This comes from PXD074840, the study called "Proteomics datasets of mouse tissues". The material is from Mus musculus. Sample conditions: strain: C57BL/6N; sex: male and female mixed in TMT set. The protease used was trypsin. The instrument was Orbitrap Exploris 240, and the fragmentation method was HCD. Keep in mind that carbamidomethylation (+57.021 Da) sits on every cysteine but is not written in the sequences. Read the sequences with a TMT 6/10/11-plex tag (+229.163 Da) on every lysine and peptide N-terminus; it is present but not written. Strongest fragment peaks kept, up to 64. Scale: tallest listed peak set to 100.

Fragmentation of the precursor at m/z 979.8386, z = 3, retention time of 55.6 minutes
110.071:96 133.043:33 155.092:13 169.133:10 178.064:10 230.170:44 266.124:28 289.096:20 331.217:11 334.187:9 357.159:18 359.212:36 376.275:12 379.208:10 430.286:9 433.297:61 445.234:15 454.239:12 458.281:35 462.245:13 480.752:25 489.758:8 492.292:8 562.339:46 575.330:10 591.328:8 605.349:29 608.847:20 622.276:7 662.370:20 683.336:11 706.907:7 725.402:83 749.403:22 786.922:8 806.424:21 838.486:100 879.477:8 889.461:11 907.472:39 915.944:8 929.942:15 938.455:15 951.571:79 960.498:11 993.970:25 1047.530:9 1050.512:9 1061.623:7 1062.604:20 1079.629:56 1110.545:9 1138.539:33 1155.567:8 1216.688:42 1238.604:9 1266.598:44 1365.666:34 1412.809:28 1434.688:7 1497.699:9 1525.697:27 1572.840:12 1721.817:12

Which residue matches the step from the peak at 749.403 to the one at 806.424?
A residue mass of 57.021, that of glycine (G), matches the observed gap of 57.021.

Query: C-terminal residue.
It is lysine (K).

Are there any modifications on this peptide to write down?
Modifications to report: none.

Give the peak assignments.
- 376.275: y(1) +K
- 433.297: y(2) +G
- 562.339: y(3) +E
- 725.402: y(4) +Y
- 838.486: y(5) +L
- 951.571: y(6) +I
- 1079.629: y(7) +Q
- 1216.688: y(8) +H
- 608.847: y(8)++
- 1412.809: y(10) +PV
- 706.907: y(10)++
- 1572.840: y(11) +C
- 786.922: y(11)++
- 359.212: b(1) +E
- 458.281: b(2) +V
- 605.349: b(3) +F
- 662.370: b(4) +G
- 749.403: b(5) +S
- 806.424: b(6) +G
- 907.472: b(7) +T
- 1138.539: b(9) +AC
- 1266.598: b(10) +Q
- 1365.666: b(11) +V
- 1525.697: b(12) +C
- 1721.817: b(14) +PV
- 929.942: b(15)++ +H
- 993.970: b(16)++ +Q
- 1050.512: b(17)++ +I
- 1061.623: y(7)-H2O
- 1062.604: y(7)-NH3
- 889.461: b(7)-H2O
- 960.498: b(8)-H2O
- 331.217: a(1)
- 430.286: a(2)
- 879.477: a(7)
- 1110.545: a(9)
- 1238.604: a(10)
- 1497.699: a(12)
- 266.124: internal HQ
- 289.096: internal CQ
- 334.187: internal PVH
- 357.159: internal VCP
- 379.208: internal HQI
- 462.245: internal PVHQ
- 492.292: internal HQIL
- 575.330: internal PVHQI
- 110.071: H immonium
- 133.043: C(cam) immonium
- 230.170: tag ion

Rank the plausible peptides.
EVFGSGTACQVCPVHQILYEGK
Confidence: firm, 99%